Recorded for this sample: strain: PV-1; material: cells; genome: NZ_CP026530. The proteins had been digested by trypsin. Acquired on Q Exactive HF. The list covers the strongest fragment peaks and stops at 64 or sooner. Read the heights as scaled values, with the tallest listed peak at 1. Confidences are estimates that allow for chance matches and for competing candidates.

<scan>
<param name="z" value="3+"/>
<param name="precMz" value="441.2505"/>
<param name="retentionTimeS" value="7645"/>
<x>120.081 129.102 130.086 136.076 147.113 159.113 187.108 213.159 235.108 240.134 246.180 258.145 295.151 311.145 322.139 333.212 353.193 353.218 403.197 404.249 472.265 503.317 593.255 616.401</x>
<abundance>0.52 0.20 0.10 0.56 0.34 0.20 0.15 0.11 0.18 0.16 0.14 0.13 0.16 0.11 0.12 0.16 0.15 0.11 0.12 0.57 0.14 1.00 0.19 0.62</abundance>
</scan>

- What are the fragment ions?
  - 147.113: y1 +K
- 246.180: y2 +V
- 333.212: y3 +S
- 404.249: y4 +A
- 503.317: y5 +V
- 616.401: y6 +I
- 235.108: b2 +YA
- 322.139: b3 +S
- 593.255: b6 +VGD
- 129.102: y1-H2O
- 130.086: y1-NH3
- 403.197: b4-H2O
- 159.113: internal SV-CO
- 187.108: internal SV
- 213.159: internal IV
- 240.134: internal ASV-H2O
- 258.145: internal ASV
- 136.076: immonium Y

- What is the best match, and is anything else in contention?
  YASVGDIIVASVK (confidence 99%)

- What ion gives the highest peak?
  What appears at m/z 503.317 is y5, namely the last 5 residues (VASVK), charge 1+.

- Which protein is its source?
  Large ribosomal subunit protein uL14 (rplN, B9L6M3, Nautilia profundicola), residues 32 to 44.

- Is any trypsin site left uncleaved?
  No missed cleavages.

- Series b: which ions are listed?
  b2, b3 and b6.